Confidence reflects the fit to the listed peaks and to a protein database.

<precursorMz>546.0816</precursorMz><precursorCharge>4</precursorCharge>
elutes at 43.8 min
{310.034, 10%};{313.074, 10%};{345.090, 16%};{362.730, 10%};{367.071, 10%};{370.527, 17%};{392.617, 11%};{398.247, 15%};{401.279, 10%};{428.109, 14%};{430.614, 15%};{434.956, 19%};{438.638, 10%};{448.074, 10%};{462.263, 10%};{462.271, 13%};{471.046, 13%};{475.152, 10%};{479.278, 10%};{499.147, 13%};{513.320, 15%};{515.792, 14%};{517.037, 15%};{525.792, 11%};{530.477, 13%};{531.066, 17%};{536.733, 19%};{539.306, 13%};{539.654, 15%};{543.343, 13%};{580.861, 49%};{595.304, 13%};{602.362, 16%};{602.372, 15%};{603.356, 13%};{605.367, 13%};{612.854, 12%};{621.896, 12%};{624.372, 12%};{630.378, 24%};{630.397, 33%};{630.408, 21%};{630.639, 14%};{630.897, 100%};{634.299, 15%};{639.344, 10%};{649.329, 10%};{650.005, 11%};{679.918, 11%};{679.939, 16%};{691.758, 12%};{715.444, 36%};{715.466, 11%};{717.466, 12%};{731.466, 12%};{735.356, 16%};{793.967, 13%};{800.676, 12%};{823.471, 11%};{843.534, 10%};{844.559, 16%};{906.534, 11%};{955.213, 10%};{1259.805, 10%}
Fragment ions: 602.362 [y5], 843.534 [y7 +LK], 580.861 [y10²⁺ +GIF], 1259.805 [y11 +V], 630.397 [y11²⁺], 679.939 [y12²⁺ +V], 715.444 [y13²⁺ +A], 906.534 [y17²⁺], 639.344 [b6], 823.471 [b8 +IA], 543.343 [y9-H2O²⁺]
Potential peptides: {"LKQPDGIAVVGIFLKIGREK": "90%"}
Modifications: none; Formula: C101H173N27O26; Monoisotopic mass: 2180.3045 Da; Share of listed intensity explained: 21%; From protein: Carbonic anhydrase 3 (Ca3, P16015); Precursor neutral mass: 2180.297 Da; Residues the ladder does not order: L1-Q3, P4-G6, G11-F13, L14-K15, I16-K20

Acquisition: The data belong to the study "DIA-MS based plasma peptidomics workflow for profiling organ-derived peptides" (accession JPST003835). Sample origin: Mus musculus. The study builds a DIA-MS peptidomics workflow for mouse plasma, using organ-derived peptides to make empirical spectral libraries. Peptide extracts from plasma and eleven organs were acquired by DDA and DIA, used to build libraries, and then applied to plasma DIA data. The sample: material: liver; extract: endogenous peptide extract. Enzyme field: none; sample not digested. Data acquired on timsTOF HT.